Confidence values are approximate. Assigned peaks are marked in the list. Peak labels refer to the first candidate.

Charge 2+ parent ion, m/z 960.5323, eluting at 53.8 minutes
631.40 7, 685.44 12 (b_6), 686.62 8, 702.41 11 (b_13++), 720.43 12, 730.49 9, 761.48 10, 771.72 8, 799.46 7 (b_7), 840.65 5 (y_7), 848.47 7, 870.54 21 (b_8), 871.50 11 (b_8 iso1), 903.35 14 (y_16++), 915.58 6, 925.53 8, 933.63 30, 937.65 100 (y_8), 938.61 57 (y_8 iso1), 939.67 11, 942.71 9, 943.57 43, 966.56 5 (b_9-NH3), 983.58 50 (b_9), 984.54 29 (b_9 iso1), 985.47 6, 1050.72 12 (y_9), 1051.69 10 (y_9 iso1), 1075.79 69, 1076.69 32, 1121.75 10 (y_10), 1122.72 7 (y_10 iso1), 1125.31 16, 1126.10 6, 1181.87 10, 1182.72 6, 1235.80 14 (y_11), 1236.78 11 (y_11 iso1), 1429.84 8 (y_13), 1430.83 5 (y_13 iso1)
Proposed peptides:
1. DYVLGHNALPPLLEQLK: 0.99
Mods: none; Chemical formula: C89H142N22O25; Calculated mass: 1919.0516 Da; Cleavages seen: 8 of 16; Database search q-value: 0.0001; Protein match: Importin subunit alpha (CHLRE_04g215850v5, A8J9Q1); Protein's organism: Chlamydomonas reinhardtii; Measured neutral mass: 1919.050 Da; Stretches of unproven order: Y2-L4, G5-H6, P11-L13, E14-K17

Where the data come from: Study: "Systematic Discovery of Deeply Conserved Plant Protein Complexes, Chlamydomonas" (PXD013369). The sample was taken from Chlamydomonas reinhardtii. Experimental condition: run type: fraction series; material: whole cells; fraction: 50. Enzymatic digestion was performed using trypsin. Note that fragmentation was by CID. MS2 resolution: low (0.5 m/z tolerance).